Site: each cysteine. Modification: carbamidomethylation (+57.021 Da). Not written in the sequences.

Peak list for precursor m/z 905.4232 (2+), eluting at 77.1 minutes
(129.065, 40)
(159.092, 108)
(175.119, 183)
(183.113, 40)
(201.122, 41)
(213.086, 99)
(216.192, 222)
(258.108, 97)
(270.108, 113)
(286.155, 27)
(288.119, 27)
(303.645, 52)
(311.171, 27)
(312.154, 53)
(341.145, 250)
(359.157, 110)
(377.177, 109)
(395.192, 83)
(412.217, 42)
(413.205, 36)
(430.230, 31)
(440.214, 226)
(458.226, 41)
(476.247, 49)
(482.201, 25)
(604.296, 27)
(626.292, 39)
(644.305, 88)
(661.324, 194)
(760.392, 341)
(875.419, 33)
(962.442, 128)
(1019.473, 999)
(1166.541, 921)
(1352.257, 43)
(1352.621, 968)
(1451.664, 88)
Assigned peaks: b(2) 129.065, immonium W 159.092, y(1) 175.119, internal TV-18 183.113, internal TV 201.122, b(3) 258.108, internal GET-18 270.108, internal VW 286.155, internal GET 288.119, b(4)-18 341.145, b(4) 359.157, y(3) 377.177, a(5) 430.230, b(5)-18 440.214, b(5) 458.226, y(4) 476.247, b(6)-18 626.292, b(6) 644.305, y(6) 661.324, y(7) 760.392, y(8) 875.419, y(10) 1019.473, y(11) 1166.541, y(12) 1352.621
Candidate: AGETVWFGSDVGQVSDR
Match confidence: high, 99%
PTMs: none | Formula: C78H116N22O28 | Calculated mass: 1808.8329 Da | Explained intensity: 85% | Taxon: Streptococcus mutans

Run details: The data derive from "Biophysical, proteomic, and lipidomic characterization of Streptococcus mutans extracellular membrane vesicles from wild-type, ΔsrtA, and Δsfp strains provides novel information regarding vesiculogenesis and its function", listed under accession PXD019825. Taxonomy: Streptococcus mutans serotype C. Conditions of this sample: material: cytoplasmic membrane; medium: Terleckyj defined medium; genotype: sfp deletion. The digesting enzyme was trypsin. Data acquired on Q Exactive HF.